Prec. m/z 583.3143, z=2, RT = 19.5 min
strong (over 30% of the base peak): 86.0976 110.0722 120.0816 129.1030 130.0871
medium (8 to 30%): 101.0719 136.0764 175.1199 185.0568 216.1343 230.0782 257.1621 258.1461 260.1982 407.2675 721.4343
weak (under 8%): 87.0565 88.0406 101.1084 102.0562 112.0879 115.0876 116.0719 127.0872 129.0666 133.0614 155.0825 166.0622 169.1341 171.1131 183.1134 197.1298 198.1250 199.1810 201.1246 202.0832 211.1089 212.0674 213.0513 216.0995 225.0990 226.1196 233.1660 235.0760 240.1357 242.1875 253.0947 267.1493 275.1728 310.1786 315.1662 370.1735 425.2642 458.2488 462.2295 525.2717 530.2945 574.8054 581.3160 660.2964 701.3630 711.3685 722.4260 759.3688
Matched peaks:
- y1-H2O, 129.10
- immonium F, 120.08
- immonium L/I, 86.10
- y1-NH3, 130.09
- immonium Q, 101.07
- y2, 260.20
- b2, 230.08
- y6, 721.43
- y3, 407.27
- internal SQV, 315.17
- a1, 88.04
- a2, 202.08
- b2-H2O, 212.07
- b7, 759.37
- y2-H2O, 242.19
- immonium N, 87.06
- b6, 660.30
- immonium K, 101.11
- p-NH3 2+, 574.81
- b2-NH3, 213.05
- y7 2+, 425.26
Sequences that fit:
- DNSKSQVFLK (secure, 99%)
Elemental formula: C51H84N14O17
Precursor error: +0.1 ppm
Bond coverage: 6 of 9
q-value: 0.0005
Precursor neutral mass: 1164.614 Da
Residues the ladder does not order: D1-N2, S5-Q6, L9-K10

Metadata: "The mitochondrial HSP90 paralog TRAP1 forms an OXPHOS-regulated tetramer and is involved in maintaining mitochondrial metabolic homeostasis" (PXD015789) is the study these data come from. The origin of the sample is Homo sapiens. Proteolysis: trypsin. For these measurements the instrument was Q Exactive and fragmentation was done by HCD.